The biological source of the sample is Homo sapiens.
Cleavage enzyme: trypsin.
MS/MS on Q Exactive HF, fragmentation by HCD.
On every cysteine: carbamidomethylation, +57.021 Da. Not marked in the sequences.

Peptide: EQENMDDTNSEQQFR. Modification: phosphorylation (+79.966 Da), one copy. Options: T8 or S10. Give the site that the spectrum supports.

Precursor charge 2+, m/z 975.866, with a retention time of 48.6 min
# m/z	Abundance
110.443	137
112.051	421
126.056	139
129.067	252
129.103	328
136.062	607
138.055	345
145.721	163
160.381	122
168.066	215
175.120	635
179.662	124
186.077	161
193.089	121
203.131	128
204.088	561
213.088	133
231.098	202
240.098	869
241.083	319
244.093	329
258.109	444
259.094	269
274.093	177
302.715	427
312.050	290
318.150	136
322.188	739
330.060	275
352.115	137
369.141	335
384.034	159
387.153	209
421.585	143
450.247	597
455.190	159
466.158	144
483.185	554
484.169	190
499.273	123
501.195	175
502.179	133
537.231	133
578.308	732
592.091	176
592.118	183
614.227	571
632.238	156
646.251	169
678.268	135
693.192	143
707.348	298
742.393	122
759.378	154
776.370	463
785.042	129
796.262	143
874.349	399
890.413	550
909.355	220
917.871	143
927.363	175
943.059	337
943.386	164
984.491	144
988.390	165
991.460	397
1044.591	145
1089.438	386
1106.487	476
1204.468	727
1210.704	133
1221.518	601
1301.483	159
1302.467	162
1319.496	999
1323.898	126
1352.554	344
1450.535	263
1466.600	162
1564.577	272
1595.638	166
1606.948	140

Ion(s) y6 at 874.349 and y7 at 988.390: match for S10, no match for T8. site: S10 | peptide: EQENMDDTNS(ph)EQQFR.

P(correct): 99%
Peak identities: {"y10": 1319.496, "b2-H2O": 240.098, "y2": 322.188, "y4": 578.308, "y9": 1204.468, "y1": 175.120, "y10-H3PO4": 1221.518, "y3": 450.247, "b5-H2O": 614.227, "b4-H2O": 483.185, "y7-H3PO4": 890.413, "y9-H3PO4": 1106.487, "y6-H3PO4": 776.370, "b2": 258.109, "y6": 874.349, "y8-H3PO4": 991.460, "y8": 1089.438, "y11-H3PO4": 1352.554, "b3-H2O": 369.141, "int(EN)": 244.093, "b2-NH3": 241.083, "y5": 707.348, "y12": 1564.577, "y11": 1450.535, "b3": 387.153, "b4-NH3": 484.169, "b4": 501.195, "y13-H3PO4": 1595.638, "y7": 988.390, "y10-NH3": 1302.467, "y12-H3PO4": 1466.600, "y10-H2O": 1301.483, "b5": 632.238}